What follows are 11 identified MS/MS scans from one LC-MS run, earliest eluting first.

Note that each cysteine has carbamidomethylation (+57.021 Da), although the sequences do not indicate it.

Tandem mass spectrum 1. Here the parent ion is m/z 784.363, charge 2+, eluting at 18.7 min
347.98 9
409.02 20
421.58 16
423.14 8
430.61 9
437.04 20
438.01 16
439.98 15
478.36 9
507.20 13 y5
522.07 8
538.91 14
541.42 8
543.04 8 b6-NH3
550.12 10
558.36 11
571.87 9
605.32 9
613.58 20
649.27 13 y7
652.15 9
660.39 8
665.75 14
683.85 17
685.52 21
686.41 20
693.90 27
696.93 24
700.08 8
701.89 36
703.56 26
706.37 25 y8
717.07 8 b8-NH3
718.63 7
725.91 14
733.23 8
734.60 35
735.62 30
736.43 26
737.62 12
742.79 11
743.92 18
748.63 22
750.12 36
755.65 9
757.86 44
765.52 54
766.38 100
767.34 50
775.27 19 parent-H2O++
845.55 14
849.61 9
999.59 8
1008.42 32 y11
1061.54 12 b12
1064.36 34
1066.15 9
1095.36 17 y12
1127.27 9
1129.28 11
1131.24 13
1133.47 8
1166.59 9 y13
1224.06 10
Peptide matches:
* SSNLASSSQGAAGESSK 99%
Modifications: none; Formula: C60H102N20O29

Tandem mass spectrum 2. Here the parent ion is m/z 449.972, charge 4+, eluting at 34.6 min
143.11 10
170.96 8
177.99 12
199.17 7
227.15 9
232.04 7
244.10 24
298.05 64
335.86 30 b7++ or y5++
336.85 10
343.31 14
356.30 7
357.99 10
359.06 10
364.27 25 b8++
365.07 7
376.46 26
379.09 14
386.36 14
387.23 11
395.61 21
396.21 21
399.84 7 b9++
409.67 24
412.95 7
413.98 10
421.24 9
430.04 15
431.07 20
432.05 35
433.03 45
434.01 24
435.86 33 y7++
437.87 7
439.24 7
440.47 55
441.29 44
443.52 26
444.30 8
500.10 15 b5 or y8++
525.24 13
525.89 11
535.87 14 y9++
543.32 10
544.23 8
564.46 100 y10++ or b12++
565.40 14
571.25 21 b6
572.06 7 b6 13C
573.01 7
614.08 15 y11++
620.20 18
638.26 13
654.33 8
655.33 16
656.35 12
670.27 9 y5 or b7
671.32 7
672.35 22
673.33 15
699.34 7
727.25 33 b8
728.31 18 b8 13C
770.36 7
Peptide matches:
* SHSSTAVGAELSHNFPR 99%
Modifications: none; Formula: C76H117N25O26

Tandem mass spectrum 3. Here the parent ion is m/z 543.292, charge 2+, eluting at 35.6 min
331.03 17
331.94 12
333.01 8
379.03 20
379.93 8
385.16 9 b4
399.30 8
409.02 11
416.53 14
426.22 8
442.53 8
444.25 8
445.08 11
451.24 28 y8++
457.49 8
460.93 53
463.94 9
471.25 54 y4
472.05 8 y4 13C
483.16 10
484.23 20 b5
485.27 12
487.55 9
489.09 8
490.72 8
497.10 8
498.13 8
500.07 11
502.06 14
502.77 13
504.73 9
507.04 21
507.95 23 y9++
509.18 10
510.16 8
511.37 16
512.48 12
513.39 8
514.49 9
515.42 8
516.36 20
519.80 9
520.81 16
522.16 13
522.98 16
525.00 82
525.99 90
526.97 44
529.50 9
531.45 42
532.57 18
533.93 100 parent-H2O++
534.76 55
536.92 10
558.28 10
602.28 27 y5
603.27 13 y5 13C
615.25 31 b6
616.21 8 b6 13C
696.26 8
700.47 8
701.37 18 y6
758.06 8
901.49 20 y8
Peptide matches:
* AIAEVMPQAR 99%
Modifications: none; Formula: C46H80N14O14S

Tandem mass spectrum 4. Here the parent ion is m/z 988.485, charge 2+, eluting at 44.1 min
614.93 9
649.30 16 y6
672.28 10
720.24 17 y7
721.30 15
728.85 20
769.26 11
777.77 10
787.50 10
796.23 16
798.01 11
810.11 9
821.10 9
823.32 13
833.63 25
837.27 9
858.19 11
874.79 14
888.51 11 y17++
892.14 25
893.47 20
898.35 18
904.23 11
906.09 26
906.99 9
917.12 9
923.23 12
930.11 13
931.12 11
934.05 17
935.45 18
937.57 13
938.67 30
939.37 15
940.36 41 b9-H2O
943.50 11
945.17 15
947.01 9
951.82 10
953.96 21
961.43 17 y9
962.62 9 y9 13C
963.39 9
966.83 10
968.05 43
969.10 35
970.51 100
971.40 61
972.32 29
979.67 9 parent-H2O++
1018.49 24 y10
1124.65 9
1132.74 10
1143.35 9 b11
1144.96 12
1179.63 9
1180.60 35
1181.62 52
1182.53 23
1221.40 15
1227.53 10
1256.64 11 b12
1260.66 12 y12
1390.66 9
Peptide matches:
* VTSNQGEELGQIATSNATR 99%
Modifications: none; Formula: C79H134N26O33

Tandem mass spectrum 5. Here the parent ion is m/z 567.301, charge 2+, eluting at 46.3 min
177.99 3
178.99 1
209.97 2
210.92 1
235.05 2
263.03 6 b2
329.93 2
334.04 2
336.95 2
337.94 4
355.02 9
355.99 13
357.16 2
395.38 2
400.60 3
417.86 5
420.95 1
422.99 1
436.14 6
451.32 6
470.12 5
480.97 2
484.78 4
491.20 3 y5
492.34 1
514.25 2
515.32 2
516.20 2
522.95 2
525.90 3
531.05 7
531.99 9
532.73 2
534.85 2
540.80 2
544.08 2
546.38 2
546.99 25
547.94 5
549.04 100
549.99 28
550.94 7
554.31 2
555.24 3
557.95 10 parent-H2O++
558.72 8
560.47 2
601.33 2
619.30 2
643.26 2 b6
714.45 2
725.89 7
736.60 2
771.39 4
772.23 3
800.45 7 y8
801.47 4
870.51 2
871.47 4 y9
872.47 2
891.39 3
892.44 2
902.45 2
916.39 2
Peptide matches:
* FDAPLVSAASR 90%
Modifications: none; Formula: C50H80N14O16

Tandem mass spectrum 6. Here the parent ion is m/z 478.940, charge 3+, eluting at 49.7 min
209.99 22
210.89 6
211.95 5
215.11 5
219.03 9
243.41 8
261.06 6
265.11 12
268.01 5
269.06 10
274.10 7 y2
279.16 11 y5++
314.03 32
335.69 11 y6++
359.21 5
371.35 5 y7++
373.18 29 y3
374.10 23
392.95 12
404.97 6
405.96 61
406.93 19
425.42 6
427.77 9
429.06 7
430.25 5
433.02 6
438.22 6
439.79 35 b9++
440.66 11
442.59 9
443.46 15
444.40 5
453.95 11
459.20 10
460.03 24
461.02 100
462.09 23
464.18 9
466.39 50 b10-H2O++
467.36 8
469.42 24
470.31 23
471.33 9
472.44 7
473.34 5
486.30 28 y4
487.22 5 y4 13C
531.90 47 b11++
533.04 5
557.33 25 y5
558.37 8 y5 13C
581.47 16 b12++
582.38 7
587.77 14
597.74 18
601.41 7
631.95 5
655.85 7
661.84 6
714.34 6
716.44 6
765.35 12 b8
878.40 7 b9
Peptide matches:
* SLHPSDGALALVVR 90%
Modifications: none; Formula: C63H107N19O19

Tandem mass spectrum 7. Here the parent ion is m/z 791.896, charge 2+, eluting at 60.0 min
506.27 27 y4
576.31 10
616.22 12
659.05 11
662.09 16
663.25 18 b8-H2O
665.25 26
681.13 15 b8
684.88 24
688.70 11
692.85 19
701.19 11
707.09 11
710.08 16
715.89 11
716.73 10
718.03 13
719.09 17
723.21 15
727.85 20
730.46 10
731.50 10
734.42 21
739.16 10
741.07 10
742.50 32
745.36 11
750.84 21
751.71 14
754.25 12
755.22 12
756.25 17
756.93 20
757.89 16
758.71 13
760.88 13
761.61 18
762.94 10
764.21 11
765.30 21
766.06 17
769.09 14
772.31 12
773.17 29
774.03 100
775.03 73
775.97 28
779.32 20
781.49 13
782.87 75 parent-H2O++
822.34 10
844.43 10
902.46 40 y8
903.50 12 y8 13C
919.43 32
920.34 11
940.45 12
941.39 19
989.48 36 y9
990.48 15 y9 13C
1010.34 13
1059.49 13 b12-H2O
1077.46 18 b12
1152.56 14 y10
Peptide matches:
* GAASGSYSPEGIALFR 90%
Modifications: none; Formula: C70H107N19O23

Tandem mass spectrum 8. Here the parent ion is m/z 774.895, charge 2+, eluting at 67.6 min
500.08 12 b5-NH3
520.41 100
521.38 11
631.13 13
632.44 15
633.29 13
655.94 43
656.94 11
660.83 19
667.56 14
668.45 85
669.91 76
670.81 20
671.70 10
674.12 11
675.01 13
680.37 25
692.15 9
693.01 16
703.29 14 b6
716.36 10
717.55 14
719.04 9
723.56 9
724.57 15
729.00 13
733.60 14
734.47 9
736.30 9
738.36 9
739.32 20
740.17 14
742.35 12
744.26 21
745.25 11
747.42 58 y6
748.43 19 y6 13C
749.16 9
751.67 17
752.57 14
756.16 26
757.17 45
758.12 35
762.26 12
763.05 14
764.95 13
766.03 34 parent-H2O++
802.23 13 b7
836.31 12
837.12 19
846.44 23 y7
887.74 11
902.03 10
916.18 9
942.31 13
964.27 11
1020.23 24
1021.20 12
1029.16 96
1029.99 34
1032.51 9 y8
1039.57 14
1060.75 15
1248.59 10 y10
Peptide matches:
* NSVDTWVNPTLFR 90%
Modifications: none; Formula: C70H105N19O21

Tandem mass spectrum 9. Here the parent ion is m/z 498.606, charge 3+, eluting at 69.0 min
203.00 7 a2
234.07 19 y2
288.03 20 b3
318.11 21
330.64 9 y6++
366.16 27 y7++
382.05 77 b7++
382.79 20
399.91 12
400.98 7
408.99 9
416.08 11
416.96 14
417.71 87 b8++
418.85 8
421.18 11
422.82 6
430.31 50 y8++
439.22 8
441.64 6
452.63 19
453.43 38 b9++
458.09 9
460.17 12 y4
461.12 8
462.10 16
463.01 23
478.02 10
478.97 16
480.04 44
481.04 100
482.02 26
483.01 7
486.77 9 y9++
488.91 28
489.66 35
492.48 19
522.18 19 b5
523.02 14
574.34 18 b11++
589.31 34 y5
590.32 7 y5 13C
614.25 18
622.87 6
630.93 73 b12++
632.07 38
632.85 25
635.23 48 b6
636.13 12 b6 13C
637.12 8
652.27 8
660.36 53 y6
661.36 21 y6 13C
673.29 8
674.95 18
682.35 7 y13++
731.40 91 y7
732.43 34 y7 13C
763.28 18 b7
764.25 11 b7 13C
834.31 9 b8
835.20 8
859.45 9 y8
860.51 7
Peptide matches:
* MVGYALQAAEILSK 99%
Modifications: none; Formula: C67H112N16O20S

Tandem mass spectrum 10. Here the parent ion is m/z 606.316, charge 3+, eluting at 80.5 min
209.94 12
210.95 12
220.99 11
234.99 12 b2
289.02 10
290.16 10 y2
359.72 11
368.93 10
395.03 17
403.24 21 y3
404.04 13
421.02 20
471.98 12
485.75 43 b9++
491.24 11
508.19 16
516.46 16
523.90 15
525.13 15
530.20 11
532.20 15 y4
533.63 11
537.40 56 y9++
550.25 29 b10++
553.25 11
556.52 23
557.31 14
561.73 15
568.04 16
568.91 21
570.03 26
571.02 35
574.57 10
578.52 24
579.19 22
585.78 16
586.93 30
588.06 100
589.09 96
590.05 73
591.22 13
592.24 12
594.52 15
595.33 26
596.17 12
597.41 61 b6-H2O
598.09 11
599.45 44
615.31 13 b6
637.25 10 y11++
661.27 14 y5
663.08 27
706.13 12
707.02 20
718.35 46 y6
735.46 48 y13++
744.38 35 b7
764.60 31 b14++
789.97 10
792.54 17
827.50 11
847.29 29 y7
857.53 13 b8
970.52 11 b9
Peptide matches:
* AYLPVAELLEGEEIDR 99%
Modifications: none; Formula: C81H129N19O28

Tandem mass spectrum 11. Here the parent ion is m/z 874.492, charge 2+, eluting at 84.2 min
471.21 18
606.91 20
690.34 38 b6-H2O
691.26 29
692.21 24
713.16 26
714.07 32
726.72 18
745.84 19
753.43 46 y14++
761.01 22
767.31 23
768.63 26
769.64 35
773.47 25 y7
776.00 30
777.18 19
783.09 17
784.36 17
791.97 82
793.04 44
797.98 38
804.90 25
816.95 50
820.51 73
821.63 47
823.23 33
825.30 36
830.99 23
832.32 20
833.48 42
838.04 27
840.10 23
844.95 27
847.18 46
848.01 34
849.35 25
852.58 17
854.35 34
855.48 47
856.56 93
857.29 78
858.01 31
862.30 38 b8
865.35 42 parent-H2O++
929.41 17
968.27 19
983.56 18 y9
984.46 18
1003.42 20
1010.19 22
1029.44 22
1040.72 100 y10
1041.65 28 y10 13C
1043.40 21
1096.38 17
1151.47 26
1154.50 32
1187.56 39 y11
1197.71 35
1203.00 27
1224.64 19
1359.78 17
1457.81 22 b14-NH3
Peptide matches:
* ELFGNFGPITSVIVVR 90%
Modifications: none; Formula: C82H130N20O22

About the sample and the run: Enzymatic digestion was performed using trypsin. Fragmentation method: CID. The fragment scans are low resolution (about ±0.5 m/z).